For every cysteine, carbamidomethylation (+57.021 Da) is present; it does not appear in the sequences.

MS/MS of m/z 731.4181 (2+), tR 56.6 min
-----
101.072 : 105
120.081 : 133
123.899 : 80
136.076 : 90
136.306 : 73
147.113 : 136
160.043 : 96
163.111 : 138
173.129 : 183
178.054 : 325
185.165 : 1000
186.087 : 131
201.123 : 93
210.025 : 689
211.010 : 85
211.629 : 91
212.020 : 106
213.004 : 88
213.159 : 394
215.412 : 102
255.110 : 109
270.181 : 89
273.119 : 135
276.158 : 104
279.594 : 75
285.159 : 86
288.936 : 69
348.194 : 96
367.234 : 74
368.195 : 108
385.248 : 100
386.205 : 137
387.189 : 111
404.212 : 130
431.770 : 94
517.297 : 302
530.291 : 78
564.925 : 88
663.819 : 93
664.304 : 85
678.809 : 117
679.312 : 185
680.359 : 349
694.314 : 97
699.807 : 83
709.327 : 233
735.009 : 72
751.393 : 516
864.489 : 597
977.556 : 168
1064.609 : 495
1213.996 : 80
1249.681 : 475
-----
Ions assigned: {"y1 +K": 147.113, "y2 +E": 276.158, "y3 +Q": 404.212, "y4 +L": 517.297, "y5 +Y": 680.359, "y6 +A": 751.393, "y7 +I": 864.489, "y8 +I": 977.556, "y9 +S": 1064.609, "y11 +GQ": 1249.681, "b2 +LV": 213.159, "b3 +G": 270.181, "y3-H2O": 386.205, "y3-NH3": 387.189, "a2": 185.165, "int. SI-CO": 173.129, "int. GQ": 186.087, "int. SI": 201.123, "int. GQS-H2O": 255.110, "int. GQS": 273.119, "int. IAY": 348.194, "immonium Q": 101.072, "immonium Y": 136.076}
Top hit: LVGQSIIAYLQEK
Probability: 0.99
Chemical formula: C67H112N16O20
Precursor mass error: -1.5 ppm
Share of listed intensity explained: 61%
Bond coverage: 11 of 12
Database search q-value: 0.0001
Stretches of unproven order: L1-V2

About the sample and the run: Cleavage enzyme: trypsin. Note that the data were acquired on Q Exactive with HCD fragmentation.